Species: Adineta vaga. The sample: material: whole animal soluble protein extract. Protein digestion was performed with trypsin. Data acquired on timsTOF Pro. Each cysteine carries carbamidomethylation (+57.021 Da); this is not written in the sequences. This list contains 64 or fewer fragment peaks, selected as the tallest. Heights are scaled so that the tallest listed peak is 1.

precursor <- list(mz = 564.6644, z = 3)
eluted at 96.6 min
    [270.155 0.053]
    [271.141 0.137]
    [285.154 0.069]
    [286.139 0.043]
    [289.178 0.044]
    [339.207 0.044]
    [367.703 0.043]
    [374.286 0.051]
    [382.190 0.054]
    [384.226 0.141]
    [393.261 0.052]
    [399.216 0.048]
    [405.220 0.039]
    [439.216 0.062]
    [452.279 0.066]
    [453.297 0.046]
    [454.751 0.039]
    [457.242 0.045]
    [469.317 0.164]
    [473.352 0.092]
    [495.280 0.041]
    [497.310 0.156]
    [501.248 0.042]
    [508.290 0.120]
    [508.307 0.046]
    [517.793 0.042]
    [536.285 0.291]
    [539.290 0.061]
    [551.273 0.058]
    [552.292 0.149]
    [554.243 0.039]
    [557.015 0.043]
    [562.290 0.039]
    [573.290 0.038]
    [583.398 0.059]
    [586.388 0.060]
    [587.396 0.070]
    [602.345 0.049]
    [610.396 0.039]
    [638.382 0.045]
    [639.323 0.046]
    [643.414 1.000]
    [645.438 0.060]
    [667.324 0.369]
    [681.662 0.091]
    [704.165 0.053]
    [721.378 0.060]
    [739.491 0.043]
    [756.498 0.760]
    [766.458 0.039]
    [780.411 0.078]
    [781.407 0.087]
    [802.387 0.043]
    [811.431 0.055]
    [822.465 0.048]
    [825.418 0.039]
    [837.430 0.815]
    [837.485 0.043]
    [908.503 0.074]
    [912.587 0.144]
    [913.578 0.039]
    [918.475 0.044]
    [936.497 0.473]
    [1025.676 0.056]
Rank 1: DGILHMLGVIGNVLIK (very strong, 99%)
Calculated monoisotopic mass: 1690.9804 Da
Precursor error: -5.3 ppm
Neutral mass: 1690.971 Da
Order not fixed by the main ion series: D1-I3, L4-H5, N12-K16
Assignments: 586.388 (y5) | 643.414 (y6 +G) | 756.498 (y7 +I) | 912.587 (y9 +GV) | 1025.676 (y10 +L) | 286.139 (b3 +DGI) | 536.285 (b5 +LH) | 667.324 (b6 +M) | 780.411 (b7 +L) | 837.430 (b8 +G) | 936.497 (b9 +V) | 508.290 (a5) | 908.503 (a9) | 271.141 (int GNV) | 285.154 (int IGN) | 382.190 (int LHM) | 384.226 (int VIGN) | 439.216 (int HMLG)